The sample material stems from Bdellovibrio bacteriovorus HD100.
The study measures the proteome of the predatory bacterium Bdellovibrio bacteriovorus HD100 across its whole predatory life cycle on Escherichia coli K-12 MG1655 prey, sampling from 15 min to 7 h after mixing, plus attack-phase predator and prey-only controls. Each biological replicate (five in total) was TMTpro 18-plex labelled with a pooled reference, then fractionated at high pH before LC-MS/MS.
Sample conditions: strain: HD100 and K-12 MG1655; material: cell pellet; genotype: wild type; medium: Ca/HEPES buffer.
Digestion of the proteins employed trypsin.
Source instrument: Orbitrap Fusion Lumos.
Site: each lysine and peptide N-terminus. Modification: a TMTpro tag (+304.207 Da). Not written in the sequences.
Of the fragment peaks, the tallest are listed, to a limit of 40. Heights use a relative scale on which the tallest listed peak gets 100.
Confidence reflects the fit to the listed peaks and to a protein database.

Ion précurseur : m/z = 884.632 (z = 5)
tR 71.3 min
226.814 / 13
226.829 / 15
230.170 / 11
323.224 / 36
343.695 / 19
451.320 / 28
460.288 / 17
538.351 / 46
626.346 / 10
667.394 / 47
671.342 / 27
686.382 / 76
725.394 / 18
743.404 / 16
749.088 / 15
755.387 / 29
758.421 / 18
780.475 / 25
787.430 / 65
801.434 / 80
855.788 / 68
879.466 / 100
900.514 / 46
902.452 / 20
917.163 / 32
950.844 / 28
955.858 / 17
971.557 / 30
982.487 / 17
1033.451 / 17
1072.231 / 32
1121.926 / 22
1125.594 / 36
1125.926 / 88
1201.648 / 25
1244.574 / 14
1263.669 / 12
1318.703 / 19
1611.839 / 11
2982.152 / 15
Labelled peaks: 451.320 [y1], 538.351 [y2], 667.394 [y3], 780.475 [y4], 626.346 [b3], 755.387 [b4], 902.452 [b5], 1244.574 [b9-H2O]
Putative peptide: YGTEFSEGSVNPPASVKDDEGNEM[Oxidation]EMDVIESK
Match confidence: 0.70
Alternative assignments: YGTEFSEGSVNPPASVKDDEGNEMEM[Oxidation]DVIESK 0.15
Protein: Uncharacterized protein (Bd2403, Q6MKI7); Location: 125-156; Protein's organism: Bdellovibrio bacteriovorus